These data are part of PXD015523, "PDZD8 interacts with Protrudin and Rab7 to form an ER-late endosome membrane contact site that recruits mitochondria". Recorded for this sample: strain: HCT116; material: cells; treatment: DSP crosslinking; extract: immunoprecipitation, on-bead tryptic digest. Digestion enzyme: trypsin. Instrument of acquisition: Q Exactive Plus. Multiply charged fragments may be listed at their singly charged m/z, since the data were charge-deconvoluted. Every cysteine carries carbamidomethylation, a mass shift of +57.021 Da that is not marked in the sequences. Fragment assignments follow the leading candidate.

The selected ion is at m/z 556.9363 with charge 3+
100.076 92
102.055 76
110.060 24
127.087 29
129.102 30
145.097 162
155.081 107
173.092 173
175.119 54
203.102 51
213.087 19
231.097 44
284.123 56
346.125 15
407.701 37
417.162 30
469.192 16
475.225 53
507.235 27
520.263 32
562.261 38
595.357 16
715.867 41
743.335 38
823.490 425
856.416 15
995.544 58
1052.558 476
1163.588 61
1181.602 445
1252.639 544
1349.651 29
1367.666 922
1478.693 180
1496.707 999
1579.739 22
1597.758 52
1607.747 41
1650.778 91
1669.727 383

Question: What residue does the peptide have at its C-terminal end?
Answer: Arginine [R].

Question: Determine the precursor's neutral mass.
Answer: With 1.00728 as the proton mass, (m/z − 1.00728) × 3 = 1667.787 Da.

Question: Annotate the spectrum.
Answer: 1496.707 [y14] | 1367.666 [y13] | 1252.639 [y12] | 1052.558 [y10] | 1181.602 [y11] | 823.490 [y7] | 1478.693 [y14-18] | 173.092 [b2] | 145.097 [a2] | 155.081 [b2-18] | 102.055 [imm. E] | 1163.588 [y11-18] | 995.544 [y9] | 284.123 [b3-18] | 175.119 [y1] | 1597.758 [y15] | 203.102 [internal TE-28] | 231.097 [internal TE] | 417.162 [b4] | 1349.651 [y13-18] | 1579.739 [y15-18] | 213.087 [internal TE-18] | 346.125 [internal TED]

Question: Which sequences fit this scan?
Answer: ATEDAEGGDGPRLPQR
Estimated confidence: 0.99

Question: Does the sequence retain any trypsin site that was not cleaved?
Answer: Yes, 1: after R12.

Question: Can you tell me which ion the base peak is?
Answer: The annotation at m/z 1496.707 is y14, which stands for the last 14 residues (EDAEGGDGPRLPQR), charge 1+.

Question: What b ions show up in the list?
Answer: b2 and b4.

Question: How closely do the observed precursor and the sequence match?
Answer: The calculated m/z comes out at 556.9361, for an error of +0.4 ppm.